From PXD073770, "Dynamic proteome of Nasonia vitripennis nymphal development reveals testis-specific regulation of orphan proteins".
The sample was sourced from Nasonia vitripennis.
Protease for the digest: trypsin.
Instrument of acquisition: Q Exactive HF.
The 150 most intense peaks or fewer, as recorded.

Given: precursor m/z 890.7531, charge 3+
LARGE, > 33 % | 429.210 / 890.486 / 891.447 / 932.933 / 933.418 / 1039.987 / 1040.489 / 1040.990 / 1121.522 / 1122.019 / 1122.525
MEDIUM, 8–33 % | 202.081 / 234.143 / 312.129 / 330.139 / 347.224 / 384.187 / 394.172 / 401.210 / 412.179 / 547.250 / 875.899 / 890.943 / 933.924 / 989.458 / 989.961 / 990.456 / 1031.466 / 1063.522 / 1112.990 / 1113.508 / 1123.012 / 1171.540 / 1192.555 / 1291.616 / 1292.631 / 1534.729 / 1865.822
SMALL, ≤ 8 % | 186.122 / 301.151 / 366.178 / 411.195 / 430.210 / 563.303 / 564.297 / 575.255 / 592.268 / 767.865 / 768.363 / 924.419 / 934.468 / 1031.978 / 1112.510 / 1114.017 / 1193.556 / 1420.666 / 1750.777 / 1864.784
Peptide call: GASNVYTINSENEVEENKETDISK
Est. probability: 0.99
Also possible: none close
Molecular formula: C110H176N30O47
Mass error: +2.6 ppm
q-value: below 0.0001
Fragment ions: 1121.52 -> y19++, 1122.02 -> y19++ isotope, 1122.53 -> y19++ 2nd isotope, 1039.99 -> y18++, 1040.49 -> y18++ isotope, 932.93 -> y16++, 429.21 -> b5, 1040.99 -> y18++ 2nd isotope, 1192.56 -> y10, 412.18 -> b5-NH3, 1291.62 -> y11, 234.14 -> y2, 202.08 -> int SN, 347.22 -> y3, 989.46 -> y17++, 401.21 -> a5, 989.96 -> y17++ isotope, 1031.47 -> y18-NH3++, 1112.99 -> y19-NH3++, 312.13 -> b4-H2O, 875.90 -> y15++, 990.46 -> y17++ 2nd isotope, 330.14 -> b4, 1534.73 -> y13, 1063.52 -> y9, 1112.51 -> y19-H2O++, 301.15 -> int SNV, 1420.67 -> y12, 934.47 -> y8, 1193.56 -> y10 isotope, 924.42 -> y16-NH3++, 430.21 -> b5 isotope, 563.30 -> y5, 1750.78 -> y15, 768.36 -> y13++ isotope, 767.87 -> y13++, 411.20 -> b5-H2O, 592.27 -> b6, 575.26 -> b6-NH3